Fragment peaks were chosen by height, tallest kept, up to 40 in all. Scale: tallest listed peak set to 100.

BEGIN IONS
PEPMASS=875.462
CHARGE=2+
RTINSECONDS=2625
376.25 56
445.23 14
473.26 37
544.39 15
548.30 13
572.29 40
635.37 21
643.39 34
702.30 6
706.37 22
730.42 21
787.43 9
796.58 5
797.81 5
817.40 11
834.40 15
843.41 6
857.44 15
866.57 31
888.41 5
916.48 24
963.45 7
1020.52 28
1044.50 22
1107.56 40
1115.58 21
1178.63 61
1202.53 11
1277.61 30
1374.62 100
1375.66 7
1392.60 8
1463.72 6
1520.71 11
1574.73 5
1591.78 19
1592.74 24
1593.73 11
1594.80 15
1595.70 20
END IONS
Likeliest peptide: [+229.1629]-GWVASGEQASGDK[+229.1629]
Match probability: 0.99
Calculated mass: 1748.9099 Da
Bond coverage: 11 of 12
Taxon: Homo sapiens
Observed mass: 1748.909 Da
Order taken from the database: G11-D12
Explained peaks: y1 = 376.25, a2 = 445.23, b2 = 473.26, a3 = 544.39, y3 = 548.30, b3 = 572.29, y4 = 635.37, b4 = 643.39, a5 = 702.30, y5 = 706.37, b5 = 730.42, b6 = 787.43, y6-NH3 = 817.40, y6 = 834.40, parent-H2O²⁺ = 866.57, a7 = 888.41, b7 = 916.48, y7 = 963.45, y8 = 1020.52, b8 = 1044.50, y9 = 1107.56, b9 = 1115.58, y10 = 1178.63, b10 = 1202.53, y11 = 1277.61, b12 = 1374.62, b12 iso1 = 1375.66, y12 = 1463.72

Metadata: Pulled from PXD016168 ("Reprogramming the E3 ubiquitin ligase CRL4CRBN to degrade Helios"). Sampled organism(s): Homo sapiens. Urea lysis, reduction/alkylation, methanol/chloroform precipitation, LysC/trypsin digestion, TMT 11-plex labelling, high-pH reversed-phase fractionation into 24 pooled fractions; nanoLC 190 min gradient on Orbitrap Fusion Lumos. The sample: run type: fraction series; strain: Jurkat; material: cells; health: T-cell acute lymphoblastic leukemia cell line; time: 4 hours; tmt channels: vehicle (DMSO) x3, ALV1 1 µM, ALV2 1 µM; fraction: 4. Proteolytic enzyme: trypsin. Note that the data were acquired on Orbitrap Fusion Lumos with CID fragmentation. MS2 resolution: low (0.5 m/z tolerance).